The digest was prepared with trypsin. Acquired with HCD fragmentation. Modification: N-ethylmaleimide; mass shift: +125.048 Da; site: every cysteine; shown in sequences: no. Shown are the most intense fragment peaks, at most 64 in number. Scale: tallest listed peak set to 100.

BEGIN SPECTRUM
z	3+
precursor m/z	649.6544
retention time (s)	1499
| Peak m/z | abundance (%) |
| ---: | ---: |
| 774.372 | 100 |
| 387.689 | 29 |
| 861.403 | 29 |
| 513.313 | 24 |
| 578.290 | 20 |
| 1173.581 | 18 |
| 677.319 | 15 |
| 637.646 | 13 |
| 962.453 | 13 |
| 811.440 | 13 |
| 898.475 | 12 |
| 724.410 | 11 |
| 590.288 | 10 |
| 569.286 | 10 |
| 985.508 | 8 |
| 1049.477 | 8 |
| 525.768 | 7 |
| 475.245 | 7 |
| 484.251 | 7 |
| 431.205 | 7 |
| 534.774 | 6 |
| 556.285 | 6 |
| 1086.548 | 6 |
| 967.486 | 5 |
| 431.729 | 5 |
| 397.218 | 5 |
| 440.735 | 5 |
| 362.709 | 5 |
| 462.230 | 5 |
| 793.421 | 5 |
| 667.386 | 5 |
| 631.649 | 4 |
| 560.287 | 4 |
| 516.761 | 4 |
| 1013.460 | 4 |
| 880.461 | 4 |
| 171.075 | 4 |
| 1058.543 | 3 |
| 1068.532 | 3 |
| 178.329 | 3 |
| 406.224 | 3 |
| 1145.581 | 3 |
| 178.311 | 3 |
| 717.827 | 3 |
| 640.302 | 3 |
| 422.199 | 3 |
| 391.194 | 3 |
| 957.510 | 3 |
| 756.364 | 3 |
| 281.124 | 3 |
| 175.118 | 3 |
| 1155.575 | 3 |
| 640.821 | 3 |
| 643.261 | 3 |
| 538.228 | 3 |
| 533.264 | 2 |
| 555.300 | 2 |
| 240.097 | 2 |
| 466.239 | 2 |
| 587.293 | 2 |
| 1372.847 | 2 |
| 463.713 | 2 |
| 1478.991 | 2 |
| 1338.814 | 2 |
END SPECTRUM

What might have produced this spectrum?
ARATLPGGSSSTSPSGAASER (confidence 0.99)

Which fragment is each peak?
y1 (175.118), y3 (391.194), y4 (462.230), y5 (533.264), y6 (590.288), y7 (677.319), y8 (774.372), y8++ (387.689), y9 (861.403), y9++ (431.205), y10 (962.453), y11 (1049.477), y16++ (717.827), b5 (513.313), b7 (667.386), b8 (724.410), b8++ (362.709), b9 (811.440), b9++ (406.224), b10 (898.475), b11 (985.508), b12 (1086.548), b13 (1173.581), b13++ (587.293), y8-H2O (756.364), y9-H2O++ (422.199), b9-H2O (793.421), b9-H2O++ (397.218), b10-H2O (880.461), b10-H2O++ (440.735), b11-H2O (967.486), b11-H2O++ (484.251), b12-H2O (1068.532), b12-H2O++ (534.774), b13-H2O (1155.575), b13-H2O++ (578.290), a11 (957.510), a13 (1145.581)